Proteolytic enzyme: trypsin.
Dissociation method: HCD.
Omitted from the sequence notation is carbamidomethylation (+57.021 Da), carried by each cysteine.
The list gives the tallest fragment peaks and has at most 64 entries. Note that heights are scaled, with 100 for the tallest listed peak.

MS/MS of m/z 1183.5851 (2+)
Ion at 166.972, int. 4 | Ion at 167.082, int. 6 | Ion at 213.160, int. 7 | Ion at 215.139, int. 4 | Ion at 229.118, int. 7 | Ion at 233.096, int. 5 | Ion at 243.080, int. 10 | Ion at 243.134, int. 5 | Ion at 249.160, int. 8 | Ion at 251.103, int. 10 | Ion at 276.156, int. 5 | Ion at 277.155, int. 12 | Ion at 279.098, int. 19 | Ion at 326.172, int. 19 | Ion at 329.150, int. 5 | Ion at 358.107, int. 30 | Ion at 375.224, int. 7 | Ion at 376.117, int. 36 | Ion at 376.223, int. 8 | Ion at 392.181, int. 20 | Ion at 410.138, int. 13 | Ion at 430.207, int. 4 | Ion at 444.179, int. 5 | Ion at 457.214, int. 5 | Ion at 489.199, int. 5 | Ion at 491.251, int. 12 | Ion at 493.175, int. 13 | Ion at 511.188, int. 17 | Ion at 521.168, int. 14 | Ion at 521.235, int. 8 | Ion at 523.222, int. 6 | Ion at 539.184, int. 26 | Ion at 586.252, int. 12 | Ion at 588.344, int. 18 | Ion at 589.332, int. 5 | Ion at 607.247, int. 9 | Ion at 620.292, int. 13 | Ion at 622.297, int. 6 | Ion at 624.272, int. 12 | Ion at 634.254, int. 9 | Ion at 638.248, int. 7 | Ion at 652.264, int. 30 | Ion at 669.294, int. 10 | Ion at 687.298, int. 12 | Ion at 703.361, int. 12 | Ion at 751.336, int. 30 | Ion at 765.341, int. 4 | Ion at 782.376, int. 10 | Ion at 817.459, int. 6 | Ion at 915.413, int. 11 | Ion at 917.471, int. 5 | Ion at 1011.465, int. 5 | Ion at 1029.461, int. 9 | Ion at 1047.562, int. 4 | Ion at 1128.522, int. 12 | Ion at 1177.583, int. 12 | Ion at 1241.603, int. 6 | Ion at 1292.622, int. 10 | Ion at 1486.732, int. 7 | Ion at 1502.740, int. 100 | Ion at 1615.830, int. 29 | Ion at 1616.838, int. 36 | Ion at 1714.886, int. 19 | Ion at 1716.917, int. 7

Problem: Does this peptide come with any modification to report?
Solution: None.

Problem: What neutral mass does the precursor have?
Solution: Subtract 1.00728 from the m/z and multiply the result by 2: 2365.156 Da.

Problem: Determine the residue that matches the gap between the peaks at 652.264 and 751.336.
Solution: Subtraction gives 99.072, which matches the residue mass of valine (V) (99.068).

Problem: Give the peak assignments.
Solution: 276.156 -> y2 | 375.224 -> y3 | 588.344 -> y5 | 703.361 -> y6 | 1177.583 -> y10 | 1292.622 -> y11 | 1502.740 -> y13 | 1615.830 -> y14 | 1714.886 -> y15 | 376.117 -> b3 | 539.184 -> b4 | 652.264 -> b5 | 751.336 -> b6 | 243.080 -> b2-H2O | 358.107 -> b3-H2O | 521.168 -> b4-H2O | 634.254 -> b5-H2O | 233.096 -> a2 | 511.188 -> a4 | 624.272 -> a5 | 213.160 -> int IV | 215.139 -> int TI | 229.118 -> int ID | 249.160 -> int YI-CO | 251.103 -> int DY-CO | 277.155 -> int YI | 279.098 -> int DY | 326.172 -> int PID | 376.223 -> int YIV | 392.181 -> int DYI | 410.138 -> int MDY | 457.214 -> int PIDM | 489.199 -> int IDME | 491.251 -> int DYIV | 523.222 -> int MDYI | 586.252 -> int PIDME | 1616.838 -> y14 isotope

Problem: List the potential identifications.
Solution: {"EMDYIVLPIDMETIDNVVEK": "confident, 99%"}

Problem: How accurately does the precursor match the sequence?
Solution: Expected m/z 1183.5789; deviation +5.2 ppm.

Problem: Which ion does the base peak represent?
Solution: Ion: y13. m/z: 1502.740. Corresponds to the last 13 residues (PIDMETIDNVVEK), charge 1+.

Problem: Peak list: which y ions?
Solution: y2, y3, y5, y6, y10, y11, y13, y14 and y15.